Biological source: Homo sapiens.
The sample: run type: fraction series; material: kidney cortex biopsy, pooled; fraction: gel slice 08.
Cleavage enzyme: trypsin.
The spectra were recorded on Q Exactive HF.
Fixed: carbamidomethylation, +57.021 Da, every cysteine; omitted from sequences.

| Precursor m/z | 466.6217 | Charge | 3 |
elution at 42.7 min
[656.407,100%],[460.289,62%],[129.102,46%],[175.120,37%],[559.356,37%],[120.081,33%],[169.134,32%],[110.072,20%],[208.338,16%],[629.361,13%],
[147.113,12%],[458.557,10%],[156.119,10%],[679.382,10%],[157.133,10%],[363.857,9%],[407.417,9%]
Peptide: SLKVSNIPVTAIR [strong]
Modified residues: none
Theoretical neutral mass: 1396.8402 Da
Mass error: +2.2 ppm
Share of listed intensity explained: 53%
Bonds covered: 5 of 12
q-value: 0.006
Protein match: Dimethylglycine dehydrogenase, mitochondrial (DMGDH, Q9UI17)
Location: 661-673
Measured neutral mass: 1396.843 Da
Residues the ladder does not order: S1-N6, T10-I12
Peak assignments:
175.120  y1
460.289  y4
559.356  y5
656.407  y6
629.361  b6